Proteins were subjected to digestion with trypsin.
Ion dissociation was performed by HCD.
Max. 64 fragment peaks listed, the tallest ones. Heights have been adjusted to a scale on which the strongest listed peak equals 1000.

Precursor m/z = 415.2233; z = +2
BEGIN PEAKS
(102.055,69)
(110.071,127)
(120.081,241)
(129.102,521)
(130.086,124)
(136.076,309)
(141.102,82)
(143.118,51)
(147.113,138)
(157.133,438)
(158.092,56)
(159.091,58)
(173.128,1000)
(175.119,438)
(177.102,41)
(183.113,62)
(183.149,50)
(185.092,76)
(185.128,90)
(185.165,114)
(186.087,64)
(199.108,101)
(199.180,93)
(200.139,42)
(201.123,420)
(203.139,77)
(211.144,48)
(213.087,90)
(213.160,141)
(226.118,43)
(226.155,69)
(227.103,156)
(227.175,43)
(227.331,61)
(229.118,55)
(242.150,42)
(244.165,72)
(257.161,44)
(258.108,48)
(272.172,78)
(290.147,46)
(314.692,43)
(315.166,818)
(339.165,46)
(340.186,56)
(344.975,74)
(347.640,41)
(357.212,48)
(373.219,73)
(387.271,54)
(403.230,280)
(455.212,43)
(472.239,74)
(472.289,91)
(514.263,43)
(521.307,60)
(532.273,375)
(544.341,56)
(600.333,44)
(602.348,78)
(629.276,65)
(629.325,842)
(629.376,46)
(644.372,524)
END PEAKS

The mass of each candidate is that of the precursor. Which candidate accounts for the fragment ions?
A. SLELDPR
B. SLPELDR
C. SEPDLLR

Answer: B, SLPELDR. A count of matched b and y ions gives 5 for A, 7 for B and 1 for C.

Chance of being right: 98%
Marked peaks: 102.055 -> imm E; 158.092 -> y1-NH3; 173.128 -> a2; 175.119 -> y1; 183.113 -> b2-H2O; 183.149 -> internal-LP-CO; 199.108 -> internal-PE-CO; 201.123 -> b2; 211.144 -> internal-LP; 227.103 -> internal-PE; 229.118 -> internal-LD; 290.147 -> y2; 315.166 -> y5^2+; 340.186 -> internal-LPE; 403.230 -> y3; 455.212 -> internal-PELD; 514.263 -> y4-H2O; 532.273 -> y4; 629.325 -> y5